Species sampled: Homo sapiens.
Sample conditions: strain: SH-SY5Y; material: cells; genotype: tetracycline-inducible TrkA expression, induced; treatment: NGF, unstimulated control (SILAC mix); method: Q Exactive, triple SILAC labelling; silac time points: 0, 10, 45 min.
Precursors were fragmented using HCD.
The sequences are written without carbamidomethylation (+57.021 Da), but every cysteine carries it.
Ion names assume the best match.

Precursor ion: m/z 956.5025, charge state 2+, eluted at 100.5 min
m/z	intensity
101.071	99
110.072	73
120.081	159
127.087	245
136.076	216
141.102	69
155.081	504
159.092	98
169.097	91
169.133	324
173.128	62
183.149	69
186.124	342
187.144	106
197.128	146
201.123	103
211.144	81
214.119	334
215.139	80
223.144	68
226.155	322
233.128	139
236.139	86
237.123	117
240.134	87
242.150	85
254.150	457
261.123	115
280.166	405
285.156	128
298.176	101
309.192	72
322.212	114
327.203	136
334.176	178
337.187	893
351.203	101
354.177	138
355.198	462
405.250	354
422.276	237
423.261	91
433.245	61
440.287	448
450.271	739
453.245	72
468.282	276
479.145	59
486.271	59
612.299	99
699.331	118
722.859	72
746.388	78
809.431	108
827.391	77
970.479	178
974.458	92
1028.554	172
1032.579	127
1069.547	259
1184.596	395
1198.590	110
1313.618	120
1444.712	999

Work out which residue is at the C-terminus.
L/I (leucine or isoleucine).

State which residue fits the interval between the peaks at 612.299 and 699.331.
Gap 87.032: serine (S), residue mass 87.032.

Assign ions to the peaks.
- 612.30: y5
- 699.33: y6
- 827.39: y7
- 974.46: y8
- 1184.60: y10
- 1444.71: y12
- 722.86: y12^2
- 155.08: b2
- 254.15: b3
- 355.20: b4
- 468.28: b5
- 236.14: b3-H2O
- 337.19: b4-H2O
- 450.27: b5-H2O
- 127.09: a2
- 226.16: a3
- 327.20: a4
- 440.29: a5
- 169.13: int(PV-CO)
- 173.13: int(VT-CO)
- 183.15: int(IP-CO)
- 187.14: int(TI-CO)
- 197.13: int(PV)
- 201.12: int(VT)
- 211.14: int(IP)
- 215.14: int(TI)
- 233.13: int(PY-CO)
- 261.12: int(PY)
- 280.17: int(PVT-H2O)
- 298.18: int(PVT)
- 486.27: int(PLFQ)
- 746.39: int(PYPLFQ)
- 101.07: immonium Q
- 110.07: immonium H
- 120.08: immonium F
- 136.08: immonium Y

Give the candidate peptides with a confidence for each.
GPVTIPYPLFQSHVEDL
Confidence: almost certain
Other contenders: -

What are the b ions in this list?
b2, b3, b4 and b5.

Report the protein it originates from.
General transcription factor II-I (GTF2I, P78347), residues 381 to 397.